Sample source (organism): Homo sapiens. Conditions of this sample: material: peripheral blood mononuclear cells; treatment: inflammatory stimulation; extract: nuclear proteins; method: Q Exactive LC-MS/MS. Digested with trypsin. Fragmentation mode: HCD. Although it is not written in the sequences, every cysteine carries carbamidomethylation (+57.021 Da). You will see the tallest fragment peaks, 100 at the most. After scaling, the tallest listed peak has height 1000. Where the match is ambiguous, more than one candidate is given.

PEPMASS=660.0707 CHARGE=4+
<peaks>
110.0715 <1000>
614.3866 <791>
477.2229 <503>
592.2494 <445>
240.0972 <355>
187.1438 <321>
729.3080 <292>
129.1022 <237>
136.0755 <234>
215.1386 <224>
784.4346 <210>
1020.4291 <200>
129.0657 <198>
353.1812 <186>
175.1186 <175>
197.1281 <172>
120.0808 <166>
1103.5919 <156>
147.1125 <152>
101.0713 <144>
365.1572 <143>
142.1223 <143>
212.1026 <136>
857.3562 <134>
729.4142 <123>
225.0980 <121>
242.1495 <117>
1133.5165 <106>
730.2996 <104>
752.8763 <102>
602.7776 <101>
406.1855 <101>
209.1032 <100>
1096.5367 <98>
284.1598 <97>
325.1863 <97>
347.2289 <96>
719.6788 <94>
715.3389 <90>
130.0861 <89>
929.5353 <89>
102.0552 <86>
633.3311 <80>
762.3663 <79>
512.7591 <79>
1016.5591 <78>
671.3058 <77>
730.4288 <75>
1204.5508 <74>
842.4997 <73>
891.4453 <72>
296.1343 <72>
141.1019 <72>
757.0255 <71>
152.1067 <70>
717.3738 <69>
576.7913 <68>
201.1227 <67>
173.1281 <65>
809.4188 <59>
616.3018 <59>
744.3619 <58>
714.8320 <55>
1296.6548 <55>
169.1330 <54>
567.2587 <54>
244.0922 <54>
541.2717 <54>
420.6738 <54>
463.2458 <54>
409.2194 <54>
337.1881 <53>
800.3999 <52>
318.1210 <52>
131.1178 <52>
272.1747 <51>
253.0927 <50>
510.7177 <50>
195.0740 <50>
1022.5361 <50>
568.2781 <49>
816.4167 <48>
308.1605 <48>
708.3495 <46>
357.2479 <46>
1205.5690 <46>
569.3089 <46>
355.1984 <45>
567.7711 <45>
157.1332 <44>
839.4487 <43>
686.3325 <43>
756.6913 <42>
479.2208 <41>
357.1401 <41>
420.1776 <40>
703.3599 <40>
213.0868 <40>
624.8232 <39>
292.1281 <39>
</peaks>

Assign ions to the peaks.
175.1186	y1
406.1855	y3
477.2229	y4
592.2494	y5
729.3080	y6
365.1572	y6(2+)
1020.4291	y8
510.7177	y8(2+)
1133.5165	y9
567.2587	y9(2+)
1204.5508	y10
602.7776	y10(2+)
671.3058	y11(2+)
719.6788	y18(3+)
762.3663	y19(3+)
240.0972	b2
353.1812	b3
1096.5367	b9
1296.6548	b11
752.8763	b13(2+)
809.4188	b14(2+)
318.1210	y2-NH3
420.1776	y7-H2O(2+)
420.6738	y7-NH3(2+)
708.3495	b12-H2O(2+)
744.3619	b13-NH3(2+)
212.1026	a2
325.1863	a3
173.1281	internal LS-CO
201.1227	internal LS
209.1032	internal HA
225.0980	internal SH
242.1495	internal QL
253.0927	internal HD
292.1281	internal YQ
296.1343	internal SHA
409.2194	internal LSHA
101.0713	immonium Q
102.0552	immonium E
110.0715	immonium H
136.0755	immonium Y

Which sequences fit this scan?
(pyro)-QQLQTTRQELSHALYQHDAACR
Estimated confidence: confident, 99%
Runners-up: none in contention

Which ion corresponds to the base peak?
The ion observed at m/z 110.0715 is immonium H. It represents the immonium ion of histidine.

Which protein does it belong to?
Pre-mRNA-processing factor 19 (PRPF19, Q9UMS4), residues 94 to 115.

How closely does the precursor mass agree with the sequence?
The error is +0.9 ppm relative to the theoretical m/z of 660.0701.

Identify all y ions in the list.
y1, y3, y4, y5, y6, y8, y9, y10, y11, y18 and y19.